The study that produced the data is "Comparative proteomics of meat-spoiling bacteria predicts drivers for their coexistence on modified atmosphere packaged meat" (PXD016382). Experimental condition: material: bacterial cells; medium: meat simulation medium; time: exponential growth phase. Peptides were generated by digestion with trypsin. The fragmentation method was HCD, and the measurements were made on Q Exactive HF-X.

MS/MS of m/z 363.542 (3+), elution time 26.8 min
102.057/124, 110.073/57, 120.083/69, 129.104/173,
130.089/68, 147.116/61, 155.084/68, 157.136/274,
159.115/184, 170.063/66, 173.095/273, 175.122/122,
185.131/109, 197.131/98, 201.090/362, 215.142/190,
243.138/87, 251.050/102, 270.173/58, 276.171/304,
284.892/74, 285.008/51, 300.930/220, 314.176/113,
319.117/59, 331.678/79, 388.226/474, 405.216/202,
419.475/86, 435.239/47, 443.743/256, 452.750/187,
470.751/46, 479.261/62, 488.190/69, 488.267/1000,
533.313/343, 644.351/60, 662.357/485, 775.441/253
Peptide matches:
1. IAEIEKETR	very high
Share of listed intensity explained: 76%
Order not shown by the fragments: none
Marked peaks:
mz,ion
175.122,y1
276.171,y2
405.216,y3
533.313,y4
662.357,y5
331.678,y5++
775.441,y6
388.226,y6++
452.750,y7++
488.267,y8++
185.131,b2
314.176,b3
644.351,y5-H2O
443.743,y7-H2O++
479.261,y8-H2O++
157.136,a2
173.095,internal AE-CO
201.090,internal AE
215.142,internal EI-CO
243.138,internal EI
102.057,E immonium